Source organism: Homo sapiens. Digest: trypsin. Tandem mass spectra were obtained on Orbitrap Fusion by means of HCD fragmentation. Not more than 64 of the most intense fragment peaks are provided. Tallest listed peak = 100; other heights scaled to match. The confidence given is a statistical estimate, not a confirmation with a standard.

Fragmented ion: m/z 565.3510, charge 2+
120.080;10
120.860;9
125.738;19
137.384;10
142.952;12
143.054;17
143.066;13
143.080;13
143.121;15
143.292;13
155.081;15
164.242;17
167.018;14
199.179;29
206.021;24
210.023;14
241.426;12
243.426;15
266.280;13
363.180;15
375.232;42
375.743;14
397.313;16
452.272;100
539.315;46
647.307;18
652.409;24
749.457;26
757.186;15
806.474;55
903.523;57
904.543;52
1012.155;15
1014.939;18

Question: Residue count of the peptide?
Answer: The peptide is 11 residues long.

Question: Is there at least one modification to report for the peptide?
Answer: Yes. On the peptide: a heavy SILAC label on R11.

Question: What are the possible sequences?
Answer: {"LIPGPLSPVAR[Label:13C(6)15N(4)]": "99%"}

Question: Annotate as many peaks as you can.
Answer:
* 452.272 = y9^2
* 903.523 = y9
* 806.474 = y8
* 539.315 = y5
* 375.232 = y7^2
* 199.179 = a2
* 749.457 = y7
* 652.409 = y6
* 155.081 = int. PG

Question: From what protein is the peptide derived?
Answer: Protein PRRC2A (PRRC2A, P48634), residues 1213 to 1223.